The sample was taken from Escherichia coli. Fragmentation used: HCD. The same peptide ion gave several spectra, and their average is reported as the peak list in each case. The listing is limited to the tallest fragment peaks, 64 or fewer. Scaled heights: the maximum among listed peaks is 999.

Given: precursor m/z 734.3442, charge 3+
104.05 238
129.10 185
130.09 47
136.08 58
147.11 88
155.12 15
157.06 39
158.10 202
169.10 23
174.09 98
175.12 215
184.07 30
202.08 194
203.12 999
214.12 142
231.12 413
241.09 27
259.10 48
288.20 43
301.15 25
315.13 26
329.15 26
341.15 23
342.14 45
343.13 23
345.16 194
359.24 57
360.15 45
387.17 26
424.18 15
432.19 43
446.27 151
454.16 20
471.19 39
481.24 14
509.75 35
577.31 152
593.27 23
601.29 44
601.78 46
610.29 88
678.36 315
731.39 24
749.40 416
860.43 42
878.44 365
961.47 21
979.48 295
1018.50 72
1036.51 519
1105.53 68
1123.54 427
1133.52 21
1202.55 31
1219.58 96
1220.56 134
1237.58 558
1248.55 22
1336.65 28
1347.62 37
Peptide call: TMDMVRMVNSGTEATMSAIR
ID confidence: near certain
Modifications: none; Molecular formula: C87H153N27O31S4; Calculated monoisotopic mass: 2200.0109 Da; Bonds covered: 13 of 19; From protein: Glutamate-1-semialdehyde 2,1-aminomutase (hemL, P23893); Position in protein: 105-124
Fragment assignments: {"y1+": 175.12, "y2+": 288.20, "y3+": 359.24, "y4+": 446.27, "y5+": 577.31, "y6+": 678.36, "y7+": 749.40, "y8+": 878.44, "y9+": 979.48, "y10+": 1036.51, "y11+": 1123.54, "y12+": 1237.58, "y13+": 1336.65, "y8-H2O+": 860.43, "y9-H2O+": 961.47, "y9-H2O++": 481.24, "y10-H2O+": 1018.50, "y10-H2O++": 509.75, "y11-H2O+": 1105.53, "y12-H2O+": 1219.58, "y12-NH3+": 1220.56, "y12-H2O++": 610.29, "b7-H2O++": 424.18, "internal-NS-CO": 174.09, "internal-NS-H2O": 184.07, "internal-NS": 202.08, "internal-MV-CO": 203.12, "internal-VN": 214.12, "internal-MV": 231.12, "internal-NSG-H2O": 241.09, "internal-NSG": 259.10, "internal-VNS": 301.15, "internal-MVN": 345.16, "internal-NSGT": 360.15, "internal-MVNS": 432.19, "immonium M": 104.05}